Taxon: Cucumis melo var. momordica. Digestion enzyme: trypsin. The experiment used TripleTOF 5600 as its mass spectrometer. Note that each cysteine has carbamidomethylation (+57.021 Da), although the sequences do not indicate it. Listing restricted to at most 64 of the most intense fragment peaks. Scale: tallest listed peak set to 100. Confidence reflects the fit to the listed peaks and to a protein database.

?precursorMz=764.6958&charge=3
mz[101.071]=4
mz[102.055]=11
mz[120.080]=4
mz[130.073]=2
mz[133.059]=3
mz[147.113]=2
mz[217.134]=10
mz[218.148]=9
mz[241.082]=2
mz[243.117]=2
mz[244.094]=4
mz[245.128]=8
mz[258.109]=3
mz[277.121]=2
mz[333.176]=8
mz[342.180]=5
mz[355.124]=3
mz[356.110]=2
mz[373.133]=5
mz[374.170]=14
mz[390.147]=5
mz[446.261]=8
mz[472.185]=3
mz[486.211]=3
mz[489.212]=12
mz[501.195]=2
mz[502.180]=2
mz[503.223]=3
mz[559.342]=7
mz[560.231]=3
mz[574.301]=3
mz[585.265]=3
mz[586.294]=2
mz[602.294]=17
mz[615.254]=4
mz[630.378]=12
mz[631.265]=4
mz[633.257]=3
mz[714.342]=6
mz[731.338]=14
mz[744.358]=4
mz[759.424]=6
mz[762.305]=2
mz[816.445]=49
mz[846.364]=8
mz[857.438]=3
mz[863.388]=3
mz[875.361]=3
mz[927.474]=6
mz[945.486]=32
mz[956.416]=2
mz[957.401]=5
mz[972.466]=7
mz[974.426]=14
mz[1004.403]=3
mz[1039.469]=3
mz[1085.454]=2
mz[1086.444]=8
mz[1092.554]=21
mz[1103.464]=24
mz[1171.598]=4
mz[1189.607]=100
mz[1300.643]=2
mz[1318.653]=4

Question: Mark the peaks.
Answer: y1+ +K = 147.113, y2+ +A = 218.148, y3+ +D = 333.176, y4+ +L = 446.261, y5+ +L = 559.342, y6+ +A = 630.378, y7+ +E = 759.424, y8+ +G = 816.445, y9+ +E = 945.486, y10+ +F = 1092.554, y11+ +P = 1189.607, y12+ +E = 1318.653, b3+ +VNQ = 342.180, b4+ +M(+15.99) = 489.212, b5+ +I = 602.294, b6+ +E = 731.338, b7+ +D = 846.364, b8+ +Q = 974.426, b9+ +E = 1103.464, y9-H2O+ = 927.474, y11-H2O+ = 1171.598, y12-H2O+ = 1300.643, b4-NH3+ = 472.185, b5-NH3+ = 585.265, b8-H2O+ = 956.416, b8-NH3+ = 957.401, b9-CH4SO+ = 1039.469, b9-H2O+ = 1085.454, b9-NH3+ = 1086.444, a5+ = 574.301, internal PF-CO = 217.134, internal DQ = 244.094, internal PF = 245.128, internal QE = 258.109, internal EDQ-H2O = 355.124, internal EDQ = 373.133, internal EPF = 374.170, internal EDQE = 502.180, internal NQM(+15.99)I = 503.223, internal PFEGE = 560.231, imm(Q) = 101.071, imm(E) = 102.055, imm(F) = 120.080

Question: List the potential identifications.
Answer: {"VNQM(+15.99)IEDQEPFEGEALLDAK": "very high, 99%"}